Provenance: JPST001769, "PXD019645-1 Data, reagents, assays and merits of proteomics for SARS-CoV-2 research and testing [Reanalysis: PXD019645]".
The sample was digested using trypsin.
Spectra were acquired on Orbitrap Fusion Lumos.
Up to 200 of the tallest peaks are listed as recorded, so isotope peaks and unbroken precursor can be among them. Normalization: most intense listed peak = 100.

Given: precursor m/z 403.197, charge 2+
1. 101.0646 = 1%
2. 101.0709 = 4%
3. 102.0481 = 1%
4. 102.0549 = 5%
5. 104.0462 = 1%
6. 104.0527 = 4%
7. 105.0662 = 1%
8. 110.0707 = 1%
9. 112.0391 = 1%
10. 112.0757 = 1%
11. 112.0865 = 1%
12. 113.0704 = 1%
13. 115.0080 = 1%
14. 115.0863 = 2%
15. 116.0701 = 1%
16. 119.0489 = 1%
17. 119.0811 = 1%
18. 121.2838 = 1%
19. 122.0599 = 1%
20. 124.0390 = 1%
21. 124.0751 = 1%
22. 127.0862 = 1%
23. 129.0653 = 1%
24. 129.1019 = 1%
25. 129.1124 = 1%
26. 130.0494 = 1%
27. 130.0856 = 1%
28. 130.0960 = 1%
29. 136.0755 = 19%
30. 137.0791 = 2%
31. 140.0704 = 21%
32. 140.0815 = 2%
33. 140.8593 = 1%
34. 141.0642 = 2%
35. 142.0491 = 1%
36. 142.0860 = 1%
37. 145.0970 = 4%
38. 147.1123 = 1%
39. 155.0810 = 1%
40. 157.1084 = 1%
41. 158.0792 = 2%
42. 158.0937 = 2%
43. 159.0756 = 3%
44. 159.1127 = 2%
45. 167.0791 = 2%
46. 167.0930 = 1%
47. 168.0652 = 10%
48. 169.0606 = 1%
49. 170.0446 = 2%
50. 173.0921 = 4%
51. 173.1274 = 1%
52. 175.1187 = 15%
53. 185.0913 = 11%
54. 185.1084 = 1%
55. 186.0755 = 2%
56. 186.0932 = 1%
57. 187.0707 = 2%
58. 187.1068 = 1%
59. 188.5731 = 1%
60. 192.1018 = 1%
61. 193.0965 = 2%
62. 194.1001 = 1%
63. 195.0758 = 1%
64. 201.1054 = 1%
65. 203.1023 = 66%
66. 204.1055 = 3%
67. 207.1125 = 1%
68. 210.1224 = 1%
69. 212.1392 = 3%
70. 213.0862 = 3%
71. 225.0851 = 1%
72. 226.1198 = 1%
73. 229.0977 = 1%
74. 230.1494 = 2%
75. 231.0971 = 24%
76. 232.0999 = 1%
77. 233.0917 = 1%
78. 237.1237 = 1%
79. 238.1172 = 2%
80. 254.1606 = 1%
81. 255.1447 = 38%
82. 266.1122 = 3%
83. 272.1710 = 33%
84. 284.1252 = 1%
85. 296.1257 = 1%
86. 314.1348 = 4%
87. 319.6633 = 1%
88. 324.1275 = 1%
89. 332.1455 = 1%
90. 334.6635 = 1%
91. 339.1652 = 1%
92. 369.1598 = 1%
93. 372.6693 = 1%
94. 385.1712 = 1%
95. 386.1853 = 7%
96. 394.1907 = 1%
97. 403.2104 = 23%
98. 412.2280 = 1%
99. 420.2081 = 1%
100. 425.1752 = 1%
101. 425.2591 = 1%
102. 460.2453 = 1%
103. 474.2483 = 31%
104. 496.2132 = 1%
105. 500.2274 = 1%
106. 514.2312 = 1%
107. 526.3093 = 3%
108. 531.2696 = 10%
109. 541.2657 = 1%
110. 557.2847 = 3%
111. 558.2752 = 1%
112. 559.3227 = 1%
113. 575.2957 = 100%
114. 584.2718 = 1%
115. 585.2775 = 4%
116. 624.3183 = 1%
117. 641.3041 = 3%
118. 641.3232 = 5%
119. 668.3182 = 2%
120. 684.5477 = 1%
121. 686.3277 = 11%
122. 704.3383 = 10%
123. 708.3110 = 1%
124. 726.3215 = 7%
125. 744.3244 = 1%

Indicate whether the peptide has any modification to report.
None.

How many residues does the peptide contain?
The peptide has 7 residues.

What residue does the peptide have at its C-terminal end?
Arginine, R.

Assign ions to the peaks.
175.1187 is y1 +R, 272.1710 is y2 +P, 474.2483 is y4 +AM, 575.2957 is y5 +T, 704.3383 is y6 +E, 231.0971 is b2 +TE, 332.1455 is b3 +T, 157.1084 is y1-H2O, 158.0937 is y1-NH3, 254.1606 is y2-H2O, 255.1447 is y2-NH3, 386.1853 is y3-NH3, 557.2847 is y5-H2O, 558.2752 is y5-NH3, 686.3277 is y6-H2O, 213.0862 is b2-H2O, 314.1348 is b3-H2O, 385.1712 is b4-H2O, 203.1023 is a2, 394.1907 is precursor-H2O(2+), 145.0970 is TA-CO internal, 155.0810 is TA-H2O internal, 173.0921 is TA internal, 201.1054 is MP-CO internal, 229.0977 is MP internal, 102.0549 is imm. E, 104.0527 is imm. M, 112.0865 is imm. R-NH3, 129.1124 is imm. R, 204.1055 is a2 M+1, 232.0999 is b2 M+1

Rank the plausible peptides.
TETAMPR [99%]